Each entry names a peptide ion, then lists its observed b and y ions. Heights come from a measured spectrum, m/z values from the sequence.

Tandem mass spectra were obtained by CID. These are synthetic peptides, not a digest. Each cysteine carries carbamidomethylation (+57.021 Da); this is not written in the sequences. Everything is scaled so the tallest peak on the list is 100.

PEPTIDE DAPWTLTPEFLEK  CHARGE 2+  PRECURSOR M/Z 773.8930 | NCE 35
276.155; 1 y2
284.124; 2 b3
381.705; 1 y6(2+)
389.239; 1 y3
432.229; 1 y7(2+)
470.203; 2 b4
488.771; 1 y8(2+)
536.308; 2 y4
539.295; 1 y9(2+)
571.251; 8 b5
632.335; 1 y10(2+)
665.350; 1 y5
680.861; 100 y11(2+)
684.335; 16 b6
716.380; 3 y12(2+)
762.403; 27 y6
785.383; 7 b7
863.451; 46 y7
882.436; 1 b8
976.535; 14 y8
1011.478; 1 b9
1077.583; 11 y9
1158.547; 2 b10
1263.662; 2 y10
1271.631; 1 b11
1360.715; 1 y11
1400.673; 2 b12

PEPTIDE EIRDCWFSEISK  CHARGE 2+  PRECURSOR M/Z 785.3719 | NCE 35
234.145; 7 y2
243.134; 1 b2
347.229; 13 y3
399.235; 3 b3
430.690; 1 b6(2+)
448.729; 1 y7(2+)
476.271; 3 y4
504.224; 2 b7(2+)
514.262; 12 b4
547.740; 4 b8(2+)
563.304; 15 y5
612.261; 3 b9(2+)
664.309; 5 y10(2+)
668.803; 1 b10(2+)
674.293; 2 b5
710.372; 10 y6
712.319; 5 b11(2+)
720.851; 100 y11(2+)
860.372; 9 b6
896.451; 7 y7
1007.440; 21 b7
1056.482; 14 y8
1094.472; 14 b8
1171.509; 5 y9
1223.515; 35 b9
1327.610; 1 y10
1336.599; 32 b10
1423.631; 12 b11
1440.694; 1 y11

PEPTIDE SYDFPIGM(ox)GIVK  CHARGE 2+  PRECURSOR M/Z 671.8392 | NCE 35
246.181; 2 y2
251.103; 8 b2
359.265; 1 y3
366.130; 38 b3
367.217; 5 y7(2+)
415.744; 15 y8(2+)
416.287; 15 y4
489.278; 11 y9(2+)
513.198; 18 b4
546.792; 6 y10(2+)
563.322; 2 y5
610.251; 3 b5
620.344; 15 y6
628.323; 1 y11(2+)
723.335; 6 b6
733.428; 5 y7
780.356; 1 b7
830.480; 100 y8
927.392; 2 b8
977.549; 14 y9
984.413; 1 b9
1092.576; 17 y10
1097.497; 3 b10
1196.566; 4 b11

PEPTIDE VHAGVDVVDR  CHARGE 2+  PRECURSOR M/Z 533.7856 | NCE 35
175.119; 3 y1
237.135; 47 b2
290.146; 4 y2
290.148; 4 b6(2+)
308.172; 18 b3
339.682; 1 b7(2+)
365.193; 2 b4
380.203; 1 y7(2+)
389.214; 2 y3
389.216; 2 b8(2+)
415.722; 1 y8(2+)
464.262; 8 b5
484.251; 47 y9(2+)
488.283; 10 y4
579.289; 6 b6
603.310; 12 y5
678.357; 2 b7
702.378; 4 y6
759.400; 34 y7
777.425; 1 b8
830.437; 100 y8
892.452; 4 b9
967.496; 1 y9

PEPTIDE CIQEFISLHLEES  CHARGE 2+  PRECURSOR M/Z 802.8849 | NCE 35
235.092; 2 y2
274.122; 5 b2
364.135; 2 y3
364.185; 2 y6(2+)
402.181; 8 b3
464.243; 1 y8(2+)
477.219; 5 y4
531.223; 8 b4
564.779; 5 b9(2+)
602.298; 1 y10(2+)
614.278; 25 y5
621.321; 5 b10(2+)
666.328; 6 y11(2+)
678.292; 18 b5
685.842; 28 b11(2+)
727.362; 15 y6
750.364; 100 b12(2+)
791.376; 45 b6
814.394; 58 y7
878.408; 6 b7
927.478; 20 y8
991.492; 8 b8
1074.547; 17 y9
1128.551; 16 b9
1203.589; 15 y10
1241.635; 11 b10
1331.648; 19 y11
1370.677; 42 b11
1444.732; 1 y12
1499.720; 1 b12